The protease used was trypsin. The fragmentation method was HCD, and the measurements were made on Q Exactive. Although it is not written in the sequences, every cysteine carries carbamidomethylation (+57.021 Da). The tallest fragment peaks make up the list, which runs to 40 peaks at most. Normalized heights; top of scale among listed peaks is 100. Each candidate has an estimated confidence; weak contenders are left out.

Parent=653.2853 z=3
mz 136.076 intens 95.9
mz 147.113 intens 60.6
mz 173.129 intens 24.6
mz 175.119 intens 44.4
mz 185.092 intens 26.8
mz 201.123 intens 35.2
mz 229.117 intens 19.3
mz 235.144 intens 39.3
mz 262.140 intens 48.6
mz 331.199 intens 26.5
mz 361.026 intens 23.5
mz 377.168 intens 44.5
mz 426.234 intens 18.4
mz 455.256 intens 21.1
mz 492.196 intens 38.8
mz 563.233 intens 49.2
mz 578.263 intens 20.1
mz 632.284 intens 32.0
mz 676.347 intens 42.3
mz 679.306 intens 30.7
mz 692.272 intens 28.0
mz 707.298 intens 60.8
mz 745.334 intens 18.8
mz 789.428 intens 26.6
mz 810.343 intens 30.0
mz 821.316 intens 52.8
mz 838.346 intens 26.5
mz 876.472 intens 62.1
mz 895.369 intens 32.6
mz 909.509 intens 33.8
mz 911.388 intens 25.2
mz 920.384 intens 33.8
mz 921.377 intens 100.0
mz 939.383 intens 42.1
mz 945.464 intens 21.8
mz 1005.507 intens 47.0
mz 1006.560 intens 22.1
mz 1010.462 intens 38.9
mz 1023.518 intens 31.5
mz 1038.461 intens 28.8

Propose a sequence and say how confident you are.
YREEEMTVVEEADDDK
Assignment confidence: high, 99%
Also possible: -

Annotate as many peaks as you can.
147.113  y1 +K
262.140  y2 +D
377.168  y3 +D
492.196  y4 +D
563.233  y5 +A
692.272  y6 +E
821.316  y7 +E
920.384  y8 +V
578.263  b4
707.298  b5 +E
838.346  b6 +M
939.383  b7 +T
1038.461  b8 +V
921.377  b7-H2O
679.306  a5
810.343  a6
911.388  a7
1010.462  a8
173.129  internal TV-CO
201.123  internal TV
229.117  internal VE
136.076  Y immonium

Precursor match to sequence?
With a calculated m/z of 653.2826, the error comes to +4.2 ppm.